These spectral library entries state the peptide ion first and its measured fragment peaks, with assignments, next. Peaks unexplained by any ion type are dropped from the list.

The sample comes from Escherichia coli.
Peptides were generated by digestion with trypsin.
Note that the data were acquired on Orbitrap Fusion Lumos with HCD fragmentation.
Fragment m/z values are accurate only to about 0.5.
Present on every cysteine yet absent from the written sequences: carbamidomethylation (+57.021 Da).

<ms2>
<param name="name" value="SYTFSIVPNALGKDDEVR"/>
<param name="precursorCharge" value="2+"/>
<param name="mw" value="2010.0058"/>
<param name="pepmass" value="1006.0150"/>
<ions>
<Peak m_z="120.2" y="10" label="immonium F"/>
<Peak m_z="136.3" y="13" label="immonium Y"/>
<Peak m_z="175.3" y="14" label="y1"/>
<Peak m_z="223.2" y="19" label="a2"/>
<Peak m_z="251.3" y="18" label="b2"/>
<Peak m_z="274.3" y="18" label="y2"/>
<Peak m_z="334.2" y="25" label="b3-H2O"/>
<Peak m_z="352.2" y="18" label="b3"/>
<Peak m_z="403.3" y="28" label="y3"/>
<Peak m_z="404.3" y="7" label="y3 13C"/>
<Peak m_z="481.3" y="12" label="b4-H2O"/>
<Peak m_z="499.3" y="7" label="b4"/>
<Peak m_z="518.4" y="26" label="y4"/>
<Peak m_z="519.3" y="7" label="y4 13C"/>
<Peak m_z="568.3" y="12" label="b5-H2O"/>
<Peak m_z="607.4" y="11" label="y11^2"/>
<Peak m_z="818.5" y="16" label="y7"/>
<Peak m_z="819.5" y="6" label="y7 13C"/>
<Peak m_z="931.6" y="8" label="y8"/>
<Peak m_z="1196.7" y="12" label="y11-NH3"/>
<Peak m_z="1213.7" y="100" label="y11"/>
<Peak m_z="1214.7" y="68" label="y11 13C"/>
<Peak m_z="1312.8" y="22" label="y12"/>
<Peak m_z="1313.7" y="17" label="y12 13C"/>
</ions>
</ms2>
Probability: 99%